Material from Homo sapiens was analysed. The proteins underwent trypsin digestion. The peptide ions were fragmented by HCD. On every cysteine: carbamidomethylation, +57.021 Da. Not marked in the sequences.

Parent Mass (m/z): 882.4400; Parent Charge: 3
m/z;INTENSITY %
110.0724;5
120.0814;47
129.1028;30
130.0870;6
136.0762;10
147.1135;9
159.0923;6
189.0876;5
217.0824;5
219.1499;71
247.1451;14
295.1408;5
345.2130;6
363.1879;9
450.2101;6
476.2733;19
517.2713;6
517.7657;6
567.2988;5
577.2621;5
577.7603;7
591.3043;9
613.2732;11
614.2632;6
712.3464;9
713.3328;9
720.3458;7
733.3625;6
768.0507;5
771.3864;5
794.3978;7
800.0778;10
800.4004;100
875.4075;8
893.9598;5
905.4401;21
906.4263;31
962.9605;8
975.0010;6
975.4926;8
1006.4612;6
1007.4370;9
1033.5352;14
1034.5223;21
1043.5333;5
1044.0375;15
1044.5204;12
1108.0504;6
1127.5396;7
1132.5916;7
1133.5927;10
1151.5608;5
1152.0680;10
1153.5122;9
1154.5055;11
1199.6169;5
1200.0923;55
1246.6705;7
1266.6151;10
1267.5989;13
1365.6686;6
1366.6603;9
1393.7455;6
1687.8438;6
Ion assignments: 800.4004 [y19+++] | 219.1499 [a2] | 1200.0923 [y19++] | 120.0814 [Imm-F] | 906.4263 [y7] | 129.1028 [y1-H2O] | 1034.5223 [y8] | 476.2733 [y4] | 1044.0375 [y16++] | 247.1451 [b2] | 613.2732 [int(PSQHY)] | 1133.5927 [y9] | 1152.0680 [y18++ M+1] | 136.0762 [Imm-Y] | 147.1135 [y1] | 363.1879 [y3] | 591.3043 [y5] | 712.3464 [int(PSQHYV)] | 975.4926 [y15++] | 1246.6705 [y10] | 720.3458 [y6] | 517.7657 [y8++] | 1687.8438 [y13] | 1108.0504 [y17++] | 1393.7455 [y11] | 159.0923 [Imm-W] | 130.0870 [y1-NH3] | 450.2101 [int(PSQH)] | 217.0824 [int(SE)] | 1151.5608 [y18++] | 567.2988 [y9++] | 110.0724 [Imm-H] | 893.9598 [y14++] | 189.0876 [int(SE-CO)] | 768.0507 [y18+++]
Potential peptides: {"FVPSQHYVYMFLVKWQ[Deamidated]DLSEK": "firm"}
Modified residues: deamidation on Q16; Theoretical neutral mass: 2644.3036 Da; Explained intensity: 71%; Backbone bonds with an ion: 17 of 20; Organism: Homo sapiens; Observed mass: 2644.298 Da